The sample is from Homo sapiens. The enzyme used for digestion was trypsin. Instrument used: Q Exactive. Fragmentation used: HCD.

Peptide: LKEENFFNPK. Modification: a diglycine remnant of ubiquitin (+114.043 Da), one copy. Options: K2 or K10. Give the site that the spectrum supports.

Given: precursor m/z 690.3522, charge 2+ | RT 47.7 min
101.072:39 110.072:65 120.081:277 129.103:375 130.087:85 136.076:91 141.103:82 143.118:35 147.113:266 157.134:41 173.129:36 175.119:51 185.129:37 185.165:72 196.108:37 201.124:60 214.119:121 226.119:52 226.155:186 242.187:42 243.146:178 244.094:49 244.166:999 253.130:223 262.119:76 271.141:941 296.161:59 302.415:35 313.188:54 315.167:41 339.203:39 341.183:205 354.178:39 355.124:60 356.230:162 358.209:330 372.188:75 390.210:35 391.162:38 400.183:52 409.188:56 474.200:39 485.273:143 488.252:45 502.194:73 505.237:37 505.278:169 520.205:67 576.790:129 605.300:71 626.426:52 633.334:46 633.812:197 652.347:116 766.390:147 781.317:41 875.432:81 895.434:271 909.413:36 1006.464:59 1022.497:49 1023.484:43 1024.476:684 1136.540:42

Supporting ion data: y2 at 244.166, y7 at 895.434 and y8 at 1024.476. Fit: K2, not K10. The modification sits at K2, so the peptide is LK[GG]EENFFNPK.

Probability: 0.99
Marked peaks: y1 at 147.113, y2 at 244.166, y3 at 358.209, y4 at 505.278, y5 at 652.347, y6 at 766.390, y7 at 895.434, y8 at 1024.476, y9 2+ at 633.812, b2 at 356.230, b3 at 485.273, b6 at 875.432, b7 at 1022.497, b8 at 1136.540, y1-H2O at 129.103, y1-NH3 at 130.087, y2-H2O at 226.155, y3-NH3 at 341.183, y4-NH3 at 488.252, y8-H2O at 1006.464, b2-NH3 at 339.203, internal-EN at 244.094, internal-NF at 262.119, internal-K[GG]E-H2O at 354.178, internal-K[GG]E at 372.188, internal-ENF at 391.162, internal-NFF at 409.188, internal-EENF at 520.205, Imm-F at 120.081